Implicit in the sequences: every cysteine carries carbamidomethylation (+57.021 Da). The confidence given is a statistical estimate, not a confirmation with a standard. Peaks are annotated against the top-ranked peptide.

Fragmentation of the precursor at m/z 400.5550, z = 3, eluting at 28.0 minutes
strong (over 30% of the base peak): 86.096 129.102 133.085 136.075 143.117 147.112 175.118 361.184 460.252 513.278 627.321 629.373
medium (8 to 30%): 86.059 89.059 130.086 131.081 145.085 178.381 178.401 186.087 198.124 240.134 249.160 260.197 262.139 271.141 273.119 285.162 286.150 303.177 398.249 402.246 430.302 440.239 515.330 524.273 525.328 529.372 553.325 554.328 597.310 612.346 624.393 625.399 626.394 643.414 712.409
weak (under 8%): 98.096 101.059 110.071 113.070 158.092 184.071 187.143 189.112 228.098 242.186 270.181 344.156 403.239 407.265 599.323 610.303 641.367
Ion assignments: 86.10 = Imm-L/I, 158.09 = y1-NH3, 175.12 = y1, 270.18 = int(IVG), 285.16 = b2, 286.15 = y2-H2O, 344.16 = y3-NH3, 361.18 = y3, 398.25 = b3, 440.24 = b8-NH3^2, 460.25 = y4, 513.28 = b4, 599.32 = a5, 610.30 = b5-NH3, 627.32 = b5
Best candidate: RQLDNIVGER (secure)
Modifications: none; Precursor error: +1.1 ppm; Share of listed intensity explained: 27%; Source protein: Keratin, type II cytoskeletal 6B (KRT6B, P04259); Protein positions: 223-232; Protein's organism: Homo sapiens; Neutral mass: 1198.643 Da; Order not shown by the fragments: R1-Q2, G8-E9

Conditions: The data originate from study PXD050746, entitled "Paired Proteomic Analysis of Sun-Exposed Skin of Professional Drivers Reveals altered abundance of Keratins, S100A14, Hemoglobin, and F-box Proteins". Source species: Homo sapiens. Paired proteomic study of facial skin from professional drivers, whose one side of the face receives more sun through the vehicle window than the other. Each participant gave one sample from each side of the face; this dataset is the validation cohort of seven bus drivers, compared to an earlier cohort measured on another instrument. Sample details: material: facial skin (microdermabrasion sample). Digested with trypsin. Tandem mass spectra were obtained on Orbitrap Fusion Lumos by means of HCD fragmentation.